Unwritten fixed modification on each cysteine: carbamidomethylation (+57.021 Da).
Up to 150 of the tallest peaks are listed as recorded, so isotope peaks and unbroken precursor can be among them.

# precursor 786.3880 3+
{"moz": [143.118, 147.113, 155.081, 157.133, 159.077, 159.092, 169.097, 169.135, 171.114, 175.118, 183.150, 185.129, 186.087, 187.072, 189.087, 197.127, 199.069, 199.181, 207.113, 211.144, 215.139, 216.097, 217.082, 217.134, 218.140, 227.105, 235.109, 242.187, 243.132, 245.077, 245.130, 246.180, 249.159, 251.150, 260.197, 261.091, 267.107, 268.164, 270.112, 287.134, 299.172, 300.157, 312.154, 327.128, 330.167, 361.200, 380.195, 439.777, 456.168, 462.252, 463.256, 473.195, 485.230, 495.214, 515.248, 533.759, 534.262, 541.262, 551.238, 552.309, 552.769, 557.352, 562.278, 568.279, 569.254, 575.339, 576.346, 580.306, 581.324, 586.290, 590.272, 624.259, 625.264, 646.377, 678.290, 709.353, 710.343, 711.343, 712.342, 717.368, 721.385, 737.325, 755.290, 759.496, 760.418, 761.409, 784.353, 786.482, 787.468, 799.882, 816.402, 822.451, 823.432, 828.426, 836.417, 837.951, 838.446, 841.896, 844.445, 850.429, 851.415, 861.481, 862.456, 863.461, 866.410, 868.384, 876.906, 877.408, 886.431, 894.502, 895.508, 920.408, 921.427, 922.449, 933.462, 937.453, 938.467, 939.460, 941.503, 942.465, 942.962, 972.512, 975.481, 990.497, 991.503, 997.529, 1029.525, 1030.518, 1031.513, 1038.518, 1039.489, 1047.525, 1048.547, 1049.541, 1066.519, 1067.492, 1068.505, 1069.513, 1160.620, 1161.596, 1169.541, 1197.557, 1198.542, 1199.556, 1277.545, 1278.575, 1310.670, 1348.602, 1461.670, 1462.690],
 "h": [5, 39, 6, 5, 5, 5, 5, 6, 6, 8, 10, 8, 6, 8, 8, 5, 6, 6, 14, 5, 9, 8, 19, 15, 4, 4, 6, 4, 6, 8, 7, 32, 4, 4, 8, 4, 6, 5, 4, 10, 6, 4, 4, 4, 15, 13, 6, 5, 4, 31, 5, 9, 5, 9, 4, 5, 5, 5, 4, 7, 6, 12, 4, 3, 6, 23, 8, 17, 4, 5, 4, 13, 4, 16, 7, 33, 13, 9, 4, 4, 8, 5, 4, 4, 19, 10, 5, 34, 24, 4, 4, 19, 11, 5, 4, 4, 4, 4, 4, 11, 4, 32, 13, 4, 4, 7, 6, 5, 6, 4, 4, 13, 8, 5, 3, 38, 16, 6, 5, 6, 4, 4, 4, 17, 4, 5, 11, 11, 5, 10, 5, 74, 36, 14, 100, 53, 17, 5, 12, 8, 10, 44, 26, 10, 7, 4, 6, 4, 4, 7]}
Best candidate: SEIIHELDEMIGETNALTDVK (prob. 0.99)
PTMs: none
Formula: C100H165N25O38S
Cleavages seen: 17 of 20
Protein: Tektin-3 (TEKT3, Q9BXF9)
Taxon: Homo sapiens
Observed mass: 2356.142 Da
Stretches of unproven order: S1-E2, I4-H5, T18-D19
Fragment annotation:
m/z 1066.519: b9
m/z 1047.525: y10
m/z 1197.557: b10
m/z 147.113: y1
m/z 937.453: b8
m/z 709.353: b6
m/z 861.481: y8
m/z 246.180: y2
m/z 462.252: y4
m/z 575.339: y5
m/z 822.451: b7
m/z 217.082: b2
m/z 760.418: y7
m/z 580.306: b5
m/z 990.497: y9
m/z 646.377: y6
m/z 330.167: b3
m/z 1160.620: y11
m/z 1030.518: y10-NH3
m/z 1029.525: y10-H2O
m/z 287.134: TNA internal
m/z 215.139: LT internal
m/z 245.077: DE internal
m/z 216.097: TN internal
m/z 187.072: GE internal
m/z 189.087: a2
m/z 576.346: y5 isotope
m/z 185.129: AL internal
m/z 245.130: MI internal
m/z 199.069: b2-H2O
m/z 243.132: EI internal
m/z 380.195: IHE internal
m/z 186.087: NA internal
m/z 299.172: NAL internal
m/z 267.107: HE internal
m/z 171.114: IG internal
m/z 157.133: AL-CO internal
m/z 143.118: IG-CO internal
m/z 534.262: b9^2 isotope
m/z 1031.513: y10-NH3 isotope
m/z 463.256: y4 isotope
m/z 159.077: GE-CO internal
m/z 533.759: b9^2
m/z 197.127: LT-H2O internal
m/z 844.445: y8-NH3
m/z 991.503: y9 isotope
m/z 972.512: y9-H2O
m/z 300.157: IGE internal
m/z 261.091: EM internal
m/z 590.272: b10-H2O^2
m/z 816.402: y15-NH3^2
m/z 251.150: IH internal
m/z 312.154: b3-H2O

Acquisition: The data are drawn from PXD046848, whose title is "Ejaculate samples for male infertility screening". The material is from Homo sapiens. Experimental condition: material: whole ejaculate; clinical group: healthy normozoospermic fertile. Protein digestion was performed with trypsin. Instrument of acquisition: Q Exactive HF.